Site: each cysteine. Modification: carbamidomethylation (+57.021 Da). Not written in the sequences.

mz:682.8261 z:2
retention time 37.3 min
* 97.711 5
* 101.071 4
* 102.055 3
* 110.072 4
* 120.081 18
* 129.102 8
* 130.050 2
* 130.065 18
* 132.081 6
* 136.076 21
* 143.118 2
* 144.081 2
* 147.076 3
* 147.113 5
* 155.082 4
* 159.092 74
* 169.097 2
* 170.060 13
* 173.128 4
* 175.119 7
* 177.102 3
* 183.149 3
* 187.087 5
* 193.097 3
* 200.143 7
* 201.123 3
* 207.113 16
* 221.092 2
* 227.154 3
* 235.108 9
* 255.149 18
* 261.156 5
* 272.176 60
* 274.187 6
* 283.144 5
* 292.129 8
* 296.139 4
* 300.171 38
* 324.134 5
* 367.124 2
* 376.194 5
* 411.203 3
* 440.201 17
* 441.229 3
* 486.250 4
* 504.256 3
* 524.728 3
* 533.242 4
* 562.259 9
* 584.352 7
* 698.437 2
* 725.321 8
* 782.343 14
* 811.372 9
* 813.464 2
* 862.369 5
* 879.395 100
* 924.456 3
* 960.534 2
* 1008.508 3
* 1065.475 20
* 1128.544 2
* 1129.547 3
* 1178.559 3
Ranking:
  WLWPGYGENSR (99%)
Explained intensity: 62%; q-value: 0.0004; Protein: Phosphoenolpyruvate carboxykinase [GTP] (pckG, A3DJE3); Location: 505-515; Organism: Acetivibrio thermocellus; Precursor neutral mass: 1363.638 Da; Residues whose order the peaks leave open: G7-E8, N9-S10
Fragment assignments: 175.119 [y1], 376.194 [y3], 562.259 [y5], 725.321 [y6], 782.343 [y7], 879.395 [y8], 440.201 [y8^2], 1065.475 [y9], 533.242 [y9^2], 1178.559 [y10], 300.171 [b2], 486.250 [b3], 862.369 [y8-17], 524.728 [y9-17^2], 272.176 [a2], 155.082 [internal-PG], 193.097 [internal-GY-28], 221.092 [internal-GY], 102.055 [immonium E], 136.076 [immonium Y], 159.092 [immonium W]

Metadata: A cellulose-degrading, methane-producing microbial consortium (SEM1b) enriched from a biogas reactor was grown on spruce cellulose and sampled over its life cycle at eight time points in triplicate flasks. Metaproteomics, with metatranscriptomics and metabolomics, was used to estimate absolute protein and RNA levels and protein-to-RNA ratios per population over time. Conditions of this sample: organism: SEM1b microbial consortium (Ruminiclostridium thermocellum, Coprothermobacter proteolyticus, Methanothermobacter thermautotrophicus and others); material: cells from culture; medium: spruce cellulose medium; time: 38 h. The enzyme used for digestion was trypsin. Instrument used: Q Exactive. Fragmentation used: HCD.